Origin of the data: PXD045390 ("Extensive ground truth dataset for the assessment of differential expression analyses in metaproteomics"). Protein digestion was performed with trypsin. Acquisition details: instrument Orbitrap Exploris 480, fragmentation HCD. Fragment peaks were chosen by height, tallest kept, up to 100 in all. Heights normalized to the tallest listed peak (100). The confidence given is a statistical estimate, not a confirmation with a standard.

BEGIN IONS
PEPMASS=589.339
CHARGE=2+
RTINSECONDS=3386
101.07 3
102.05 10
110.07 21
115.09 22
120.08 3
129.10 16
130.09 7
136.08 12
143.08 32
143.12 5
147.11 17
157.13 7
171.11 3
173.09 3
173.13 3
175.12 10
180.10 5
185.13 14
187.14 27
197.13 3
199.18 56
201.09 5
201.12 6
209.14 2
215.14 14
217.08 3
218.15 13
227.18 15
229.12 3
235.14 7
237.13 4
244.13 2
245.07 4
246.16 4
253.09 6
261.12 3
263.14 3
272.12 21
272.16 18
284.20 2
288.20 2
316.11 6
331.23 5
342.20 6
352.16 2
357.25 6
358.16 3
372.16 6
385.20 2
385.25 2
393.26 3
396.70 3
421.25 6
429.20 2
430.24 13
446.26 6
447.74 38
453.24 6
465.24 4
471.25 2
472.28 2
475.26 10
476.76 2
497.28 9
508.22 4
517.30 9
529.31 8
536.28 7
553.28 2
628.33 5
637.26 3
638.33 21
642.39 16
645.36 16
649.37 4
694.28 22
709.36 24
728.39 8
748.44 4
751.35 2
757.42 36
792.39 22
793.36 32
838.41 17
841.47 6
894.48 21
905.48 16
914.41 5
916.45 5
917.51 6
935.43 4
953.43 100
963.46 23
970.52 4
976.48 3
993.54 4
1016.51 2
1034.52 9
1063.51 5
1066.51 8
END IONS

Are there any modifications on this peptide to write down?
The answer is no.

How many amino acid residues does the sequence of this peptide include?
Residues: 11.

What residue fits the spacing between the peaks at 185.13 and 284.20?
A gap of 99.07 fits valine (V), residue mass 99.07.

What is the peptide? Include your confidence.
ALVHDIVPASR [99%]

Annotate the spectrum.
110.07 (imm. H) | 157.13 (a2+) | 175.12 (y1+) | 185.13 (b2+) | 284.20 (b3+) | 352.16 (VHD internal) | 393.26 (a4+) | 421.25 (b4+) | 430.24 (y4+) | 447.74 (y8++) | 465.24 (LVHD internal) | 497.28 (y9++) | 529.31 (y5+) | 536.28 (b5+) | 642.39 (y6+) | 748.44 (b7+) | 757.42 (y7+) | 894.48 (y8+) | 993.54 (y9+)
Likely also present: AAELM[+15.9949]QADLAK/2 at m/z 588.80, with 143.08 (b2+) | 147.11 (y1+) | 218.15 (y2+) | 272.12 (b3+) | 331.23 (y3+) | 385.20 (b4+) | 446.26 (y4+) | 517.30 (y5+) | 645.36 (y6+) | 792.39 (y7+) | 905.48 (y8+) | 1034.52 (y9+)